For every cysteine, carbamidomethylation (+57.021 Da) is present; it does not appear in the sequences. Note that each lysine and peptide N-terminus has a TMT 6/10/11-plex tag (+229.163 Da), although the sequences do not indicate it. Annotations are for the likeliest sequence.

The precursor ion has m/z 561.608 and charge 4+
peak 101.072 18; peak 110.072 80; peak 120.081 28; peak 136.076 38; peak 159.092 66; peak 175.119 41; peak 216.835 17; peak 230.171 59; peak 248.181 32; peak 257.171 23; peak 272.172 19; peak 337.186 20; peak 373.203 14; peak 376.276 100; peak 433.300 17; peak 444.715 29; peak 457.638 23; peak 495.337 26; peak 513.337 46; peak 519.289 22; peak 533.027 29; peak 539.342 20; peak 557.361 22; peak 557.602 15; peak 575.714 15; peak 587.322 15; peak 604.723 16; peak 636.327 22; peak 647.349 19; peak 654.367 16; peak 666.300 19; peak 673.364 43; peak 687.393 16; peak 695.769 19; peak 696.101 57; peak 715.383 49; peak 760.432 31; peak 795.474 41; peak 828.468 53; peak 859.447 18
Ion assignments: y1 = 175.119, y5 = 519.289, y6 = 647.349, y7 = 760.432, b6+++ = 457.638, b7+++ = 495.337, b8+++ = 533.027, b9+++ = 575.714, b10+++ = 604.723, immonium Q = 101.072, tag ion = 230.171
Candidate: KSEKPLILQSLGSR
Conf.: 90%
Intensity explained: 24%
Protein: CD2-associated protein (Cd2ap, F1LRS8)
Taxon: Rattus norvegicus
Precursor neutral mass: 2242.403 Da
Stretches of unproven order: K1-L6, L11-S13

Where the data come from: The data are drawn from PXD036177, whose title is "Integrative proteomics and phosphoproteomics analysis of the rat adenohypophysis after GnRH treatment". The analysed material came from Rattus norvegicus. Recorded for this sample: material: adenohypophysis; multiplexed conditions: negative control and GnRH (gonadorelin) treated. The proteins underwent trypsin digestion. The spectra come from Q Exactive HF, and fragmentation was by HCD.